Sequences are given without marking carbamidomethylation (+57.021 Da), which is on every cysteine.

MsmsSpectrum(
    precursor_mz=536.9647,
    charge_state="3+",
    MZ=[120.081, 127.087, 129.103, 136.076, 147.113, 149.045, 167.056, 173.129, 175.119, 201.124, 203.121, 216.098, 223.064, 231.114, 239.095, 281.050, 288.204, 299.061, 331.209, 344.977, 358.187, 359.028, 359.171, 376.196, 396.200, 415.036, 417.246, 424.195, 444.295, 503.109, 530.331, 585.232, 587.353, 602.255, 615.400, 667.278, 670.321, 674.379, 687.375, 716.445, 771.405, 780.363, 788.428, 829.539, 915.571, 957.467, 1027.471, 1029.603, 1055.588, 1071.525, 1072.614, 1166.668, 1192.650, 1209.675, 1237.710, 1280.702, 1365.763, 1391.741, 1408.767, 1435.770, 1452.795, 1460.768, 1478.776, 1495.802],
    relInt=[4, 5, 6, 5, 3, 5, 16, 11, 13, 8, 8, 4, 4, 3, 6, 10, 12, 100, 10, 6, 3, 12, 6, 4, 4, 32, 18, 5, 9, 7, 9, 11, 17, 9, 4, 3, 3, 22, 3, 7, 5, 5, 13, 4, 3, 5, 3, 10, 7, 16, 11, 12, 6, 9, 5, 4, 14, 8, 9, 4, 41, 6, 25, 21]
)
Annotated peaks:
175.119: y(1) +R
331.209: y(3) +GV
444.295: y(4) +L
615.400: y(5) +K(+43.01)
716.445: y(6) +T
1072.614: y(9) +NEL
1209.675: y(10) +H
1280.702: y(11) +A
1408.767: y(13) +GA
1495.802: y(14) +S
201.124: b(2) +IS
780.363: b(8)
1055.588: y(9)-NH3
1192.650: y(10)-NH3
1391.741: y(13)-NH3
1478.776: y(14)-NH3
173.129: a(2)
216.098: internal SGA
Hits:
- ISGAAHNELTK(+43.01)LGVR: 0.90
Calculated monoisotopic mass: 1607.8744 Da
Precursor error: -1.3 ppm
Bonds covered: 11 of 14
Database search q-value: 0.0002
Observed mass: 1607.872 Da

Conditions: Species of origin: Enterobacter cloacae. Recorded for this sample: strain: ATCC 23355; material: cell lysate; extract: streptavidin enrichment of click-labelled proteins. The proteins were cleaved with trypsin. The mass spectrometer was Q Exactive Plus. The peak lists were processed by MaxQuant, which moves fragments of known charge to their 1+ m/z.